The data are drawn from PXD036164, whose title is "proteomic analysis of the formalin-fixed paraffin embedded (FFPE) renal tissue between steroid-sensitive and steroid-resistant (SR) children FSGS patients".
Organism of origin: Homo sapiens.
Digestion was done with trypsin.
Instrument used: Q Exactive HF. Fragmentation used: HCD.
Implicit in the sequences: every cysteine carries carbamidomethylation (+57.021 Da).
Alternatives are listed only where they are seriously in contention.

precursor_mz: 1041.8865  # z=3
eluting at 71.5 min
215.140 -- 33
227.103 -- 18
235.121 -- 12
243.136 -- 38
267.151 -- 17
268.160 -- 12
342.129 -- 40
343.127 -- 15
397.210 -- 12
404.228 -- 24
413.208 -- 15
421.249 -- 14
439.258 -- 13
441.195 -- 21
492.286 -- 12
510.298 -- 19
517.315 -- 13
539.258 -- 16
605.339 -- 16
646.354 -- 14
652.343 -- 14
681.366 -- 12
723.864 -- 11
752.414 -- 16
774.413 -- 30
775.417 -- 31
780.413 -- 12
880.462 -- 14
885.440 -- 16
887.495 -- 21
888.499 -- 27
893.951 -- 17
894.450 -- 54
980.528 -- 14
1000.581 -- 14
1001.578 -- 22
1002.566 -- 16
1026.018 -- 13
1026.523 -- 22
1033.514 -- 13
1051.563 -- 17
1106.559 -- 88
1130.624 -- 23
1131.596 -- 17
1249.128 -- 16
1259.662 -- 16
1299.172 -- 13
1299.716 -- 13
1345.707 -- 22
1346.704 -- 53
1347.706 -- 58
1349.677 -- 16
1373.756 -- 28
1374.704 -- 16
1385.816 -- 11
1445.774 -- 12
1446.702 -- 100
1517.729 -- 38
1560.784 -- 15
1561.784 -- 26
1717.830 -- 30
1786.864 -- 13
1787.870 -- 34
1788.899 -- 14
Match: ELLTAVAEVFPHVTVAPGWPEEVLGSGYR
Confidence: fairly high, 90%
Alternative assignments: nothing close
Molecular formula: C145H219N35O42
Share of listed intensity explained: 33%
Backbone bonds with an ion: 10 of 28
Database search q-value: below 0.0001
Residues the ladder does not order: E1-L2, L3-V6, A7-F10, P11-V13, T14-V15, P17-W19, P20-E21, E22-V23, G25-R29
Peak identities:
a(2)	215.140
b(2)	243.136
b(4)-H2O	439.258
b(5)-H2O	510.298
y(5)	539.258
int PHVTVA	605.339
y(6)	652.343
y(13)^2	723.864
y(8)	880.462
y(19)^2	1026.018
y(19)^2 isotope	1026.523
y(10)	1106.559
y(23)^2	1249.128
y(13)	1446.702
y(14)	1517.729
y(16)	1717.830